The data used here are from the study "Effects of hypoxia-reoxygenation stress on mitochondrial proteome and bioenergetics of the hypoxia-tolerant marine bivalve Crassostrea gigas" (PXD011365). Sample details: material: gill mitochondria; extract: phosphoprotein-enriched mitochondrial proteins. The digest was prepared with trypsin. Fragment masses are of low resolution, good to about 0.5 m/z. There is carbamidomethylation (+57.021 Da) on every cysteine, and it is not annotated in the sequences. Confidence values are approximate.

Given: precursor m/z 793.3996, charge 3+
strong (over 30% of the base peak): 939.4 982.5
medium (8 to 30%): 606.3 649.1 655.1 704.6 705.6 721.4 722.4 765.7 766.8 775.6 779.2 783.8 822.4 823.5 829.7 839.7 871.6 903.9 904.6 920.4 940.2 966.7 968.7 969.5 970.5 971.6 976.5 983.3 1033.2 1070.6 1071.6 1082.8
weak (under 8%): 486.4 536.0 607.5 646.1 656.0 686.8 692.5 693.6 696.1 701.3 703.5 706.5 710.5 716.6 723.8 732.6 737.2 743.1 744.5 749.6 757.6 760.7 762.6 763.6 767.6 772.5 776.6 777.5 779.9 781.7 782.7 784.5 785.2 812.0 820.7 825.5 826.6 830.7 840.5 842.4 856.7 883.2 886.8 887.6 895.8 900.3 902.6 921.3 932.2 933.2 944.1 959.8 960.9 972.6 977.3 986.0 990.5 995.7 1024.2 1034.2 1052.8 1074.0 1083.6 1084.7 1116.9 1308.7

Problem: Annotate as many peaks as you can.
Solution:
ion	m/z
y6	721.4
y7 +T	822.4
y8 +F	969.5
y11 +PEL	1308.7
y11^2	655.1
y12^2 +V	704.6
y15^2 +GGR	839.7
y16^2 +E	903.9
y17^2 +E	968.7
y18^2 +E	1033.2
y19^2 +V	1082.8
b6	701.3
b10	1070.6
b12^2 +PE	649.1
b13^2 +L	705.6
b14^2 +F	779.2
b15^2 +T	829.7
y5 or y10^2	606.3
y7 iso1	823.5
y8 iso1	970.5
b10 iso1	1071.6

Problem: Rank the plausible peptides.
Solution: TLVEEEGGRVPELFTDPAYQK
Chance of being right: 0.99

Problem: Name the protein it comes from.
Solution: Carnitine O-palmitoyltransferase 2, mitochondrial (CGI_10010810, K1PT38), residues 566 to 586; number of other genes with the same peptide: 2.

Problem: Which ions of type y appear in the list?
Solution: y6, y7, y8, y11, y12, y15, y16, y17, y18 and y19.